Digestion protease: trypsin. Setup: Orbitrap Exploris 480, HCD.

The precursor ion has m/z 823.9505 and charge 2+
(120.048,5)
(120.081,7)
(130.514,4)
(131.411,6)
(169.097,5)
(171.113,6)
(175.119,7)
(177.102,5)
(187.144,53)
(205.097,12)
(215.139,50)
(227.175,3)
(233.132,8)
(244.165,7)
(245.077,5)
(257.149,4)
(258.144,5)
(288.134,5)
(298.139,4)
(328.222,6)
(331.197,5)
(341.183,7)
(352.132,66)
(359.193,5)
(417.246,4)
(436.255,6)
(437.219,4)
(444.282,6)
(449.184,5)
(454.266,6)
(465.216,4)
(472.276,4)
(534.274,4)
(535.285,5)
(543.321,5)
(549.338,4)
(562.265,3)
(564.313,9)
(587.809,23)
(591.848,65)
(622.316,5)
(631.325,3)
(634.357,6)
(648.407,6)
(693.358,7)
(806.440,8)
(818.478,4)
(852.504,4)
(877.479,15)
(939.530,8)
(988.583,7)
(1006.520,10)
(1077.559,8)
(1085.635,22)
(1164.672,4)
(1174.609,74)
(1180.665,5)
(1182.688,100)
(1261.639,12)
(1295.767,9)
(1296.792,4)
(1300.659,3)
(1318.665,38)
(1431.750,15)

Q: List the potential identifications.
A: GFM(+15.99)LPPGLAIVGFSPK (98%)

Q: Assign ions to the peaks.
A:
1182.688,y12
352.132,b3
591.848,y12²⁺
1085.635,y11
205.097,b2
1295.767,y13
988.583,y10
120.081,immonium F
244.165,y2
436.255,int. PPGLA
171.113,int. GL
634.357,y6
535.285,y5
331.197,y3
543.321,y11²⁺
288.134,b3-CH4SO
177.102,a2
465.216,b4
818.478,y8
549.338,int. PPGLAI
437.219,a4
534.274,a5
1164.672,y12-H2O
562.265,b5
Probable second peptide in the scan: TLLGSPAEALEFLER (2+), giving y1 175.119, b2 215.139, b3 328.222, y3 417.246, b5 472.276, y4 564.313, y5 693.358, y6 806.440, y7 877.479, y8 1006.520, y9 1077.559, y10 1174.609, y11 1261.639, y12 1318.665, y13 1431.750